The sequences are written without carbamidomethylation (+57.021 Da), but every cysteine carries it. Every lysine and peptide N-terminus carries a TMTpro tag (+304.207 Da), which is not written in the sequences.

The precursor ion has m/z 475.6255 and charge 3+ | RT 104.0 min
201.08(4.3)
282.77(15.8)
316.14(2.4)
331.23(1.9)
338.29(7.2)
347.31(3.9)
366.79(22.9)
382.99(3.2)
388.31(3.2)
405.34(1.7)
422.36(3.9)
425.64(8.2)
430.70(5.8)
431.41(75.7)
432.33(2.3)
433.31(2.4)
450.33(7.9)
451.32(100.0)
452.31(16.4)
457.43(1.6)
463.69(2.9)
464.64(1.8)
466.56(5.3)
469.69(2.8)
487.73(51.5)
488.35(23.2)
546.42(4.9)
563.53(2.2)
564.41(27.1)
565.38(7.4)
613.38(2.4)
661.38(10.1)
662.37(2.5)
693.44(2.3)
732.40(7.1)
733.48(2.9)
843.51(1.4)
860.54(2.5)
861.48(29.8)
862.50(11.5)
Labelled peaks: 451.32 y1 +K, 564.41 y2 +L, 282.77 y2 2+, 693.44 y3 +E, 347.31 y3 2+, 382.99 y4 2+ +A, 661.38 b4, 732.40 b5 +A, 366.79 b5 2+, 861.48 b6 +E, 431.41 b6 2+, 487.73 b7 2+ +L, 422.36 b6-H2O 2+, 452.31 y1 M+1, 565.38 y2 M+1, 662.37 b4 M+1, 733.48 b5 M+1, 862.50 b6 M+1
Peptide: GALDAELK, 0.85
Modified residues: only the fixed ones | Elemental formula: C51[13C]14H111N11[15N]4O19 | Theoretical neutral mass: 1423.8532 Da | Matched intensity: 80% | Observed mass: 1423.855 Da

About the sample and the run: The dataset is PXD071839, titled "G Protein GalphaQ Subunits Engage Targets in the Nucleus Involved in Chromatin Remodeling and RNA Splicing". organism=Homo sapiens. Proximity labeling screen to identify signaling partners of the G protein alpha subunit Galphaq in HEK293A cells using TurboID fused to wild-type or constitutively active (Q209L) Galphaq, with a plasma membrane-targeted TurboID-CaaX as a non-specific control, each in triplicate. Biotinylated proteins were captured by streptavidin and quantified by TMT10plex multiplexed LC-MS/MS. Experimental condition: strain: HEK293A; material: cells; extract: streptavidin pulldown of biotinylated proteins; multiplexed conditions: Galphaq(Q209L)-TurboID, Galphaq(wild type)-TurboID, TurboID-CaaX control. Proteins were digested with trypsin. Fragmentation was carried out by CID, with Orbitrap Fusion as the instrument. Low-resolution MS/MS; allow 0.5 m/z on fragment masses.